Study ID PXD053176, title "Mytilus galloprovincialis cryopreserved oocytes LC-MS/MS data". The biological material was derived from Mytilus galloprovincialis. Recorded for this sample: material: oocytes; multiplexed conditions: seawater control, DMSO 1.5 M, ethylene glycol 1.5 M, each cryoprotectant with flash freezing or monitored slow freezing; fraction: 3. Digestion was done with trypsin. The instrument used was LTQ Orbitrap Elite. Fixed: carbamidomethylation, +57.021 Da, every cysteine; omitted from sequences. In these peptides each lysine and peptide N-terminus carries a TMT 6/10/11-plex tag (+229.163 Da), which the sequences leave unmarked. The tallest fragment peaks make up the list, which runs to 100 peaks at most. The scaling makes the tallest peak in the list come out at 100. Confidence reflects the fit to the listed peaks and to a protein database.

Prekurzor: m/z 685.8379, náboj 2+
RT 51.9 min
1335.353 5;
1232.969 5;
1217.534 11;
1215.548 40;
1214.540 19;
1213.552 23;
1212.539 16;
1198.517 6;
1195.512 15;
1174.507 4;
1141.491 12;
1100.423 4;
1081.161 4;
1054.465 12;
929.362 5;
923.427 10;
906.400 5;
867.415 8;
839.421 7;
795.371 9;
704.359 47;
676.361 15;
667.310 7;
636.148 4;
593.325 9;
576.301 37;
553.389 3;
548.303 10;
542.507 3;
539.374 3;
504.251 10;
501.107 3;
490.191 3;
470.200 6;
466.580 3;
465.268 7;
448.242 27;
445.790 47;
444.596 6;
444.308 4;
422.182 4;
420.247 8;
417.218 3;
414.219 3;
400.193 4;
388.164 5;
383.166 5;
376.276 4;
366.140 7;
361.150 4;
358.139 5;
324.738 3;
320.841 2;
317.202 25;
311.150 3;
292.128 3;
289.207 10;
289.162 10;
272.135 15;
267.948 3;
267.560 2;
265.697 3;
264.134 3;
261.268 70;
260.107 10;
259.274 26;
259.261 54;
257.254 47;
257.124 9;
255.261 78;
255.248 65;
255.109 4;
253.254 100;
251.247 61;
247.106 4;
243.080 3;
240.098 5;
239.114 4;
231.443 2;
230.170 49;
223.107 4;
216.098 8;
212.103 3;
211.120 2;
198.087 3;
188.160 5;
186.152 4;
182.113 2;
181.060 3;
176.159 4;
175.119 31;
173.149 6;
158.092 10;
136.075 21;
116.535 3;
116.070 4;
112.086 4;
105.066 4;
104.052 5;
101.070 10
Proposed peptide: SMQQYSQNR (99%)
PTMs: only the fixed ones
Formula: C53[13C]4H92N17[15N]O19S
Mass error: +0.1 ppm
Bonds covered: 8 of 8
Organism: Mytilus galloprovincialis
Neutral mass: 1369.661 Da
What each peak is: cleaved tag 230.170, b_4 704.359, b_3 576.301, y_1 175.119, b_2 448.242, b_1 317.202, imm(Y) 136.075, a_4 676.361, y_2-NH3 272.135, y_8 1054.465, a_1 289.207, imm(Q) 101.070, y_1-NH3 158.092, y_7 923.427, a_3 548.303, y_2 289.162, y_4 504.251, y_6 795.371, a_2 420.247, b_5 867.415, a_5 839.421, y_5 667.310, imm(M) 104.052, y_7-NH3 906.400, int(MQQ) 388.164, imm(R-NH3) 112.086, y_3-NH3 400.193, y_3 417.218